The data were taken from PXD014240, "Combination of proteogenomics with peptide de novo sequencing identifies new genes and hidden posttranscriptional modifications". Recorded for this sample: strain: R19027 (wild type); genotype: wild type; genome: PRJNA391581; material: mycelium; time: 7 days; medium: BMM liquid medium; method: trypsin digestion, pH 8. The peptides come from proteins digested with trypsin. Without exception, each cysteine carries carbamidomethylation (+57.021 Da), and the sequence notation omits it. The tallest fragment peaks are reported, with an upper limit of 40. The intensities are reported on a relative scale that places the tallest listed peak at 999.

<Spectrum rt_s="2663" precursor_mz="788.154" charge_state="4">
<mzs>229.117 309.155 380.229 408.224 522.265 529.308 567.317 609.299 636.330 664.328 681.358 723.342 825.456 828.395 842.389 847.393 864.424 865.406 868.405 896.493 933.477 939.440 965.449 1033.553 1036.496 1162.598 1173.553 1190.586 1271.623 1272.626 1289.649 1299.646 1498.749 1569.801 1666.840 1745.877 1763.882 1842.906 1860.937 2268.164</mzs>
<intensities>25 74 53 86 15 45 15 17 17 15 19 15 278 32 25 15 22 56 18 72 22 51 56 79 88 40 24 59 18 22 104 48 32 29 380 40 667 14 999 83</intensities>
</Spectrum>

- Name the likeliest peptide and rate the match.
    LDAGPLNSNPPNVPPPAGAAHEHAPAQPSGLR: 0.99

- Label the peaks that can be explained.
  1860.937 y19; 1763.882 y18; 1666.840 y17; 825.456 y8; 1289.649 b13; 408.224 internal PPNV; 2268.164 y23; 1033.553 y10; 309.155 internal NPP; 896.493 y9; 1190.586 b12; 865.406 b9-17; 1299.646 y12; 529.308 y5; 1162.598 y11; 1745.877 y18-18; 1498.749 y15; 1569.801 y16; 229.117 b2; 1173.553 b12-17; 1272.626 b13-17; 864.424 b9-18; 681.358 b7; 1271.623 b13-18; 664.328 b7-17; 567.317 b6

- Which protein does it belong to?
  STAS domain-containing protein (SMACR_07264, A0A8S8ZU37), residues 10 to 41.

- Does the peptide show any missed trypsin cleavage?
  Zero missed sites.

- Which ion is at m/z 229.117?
  The signal at m/z 229.117 is annotated b2: the first 2 residues (LD), charge 1+.

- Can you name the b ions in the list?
  b2, b6, b7, b12 and b13.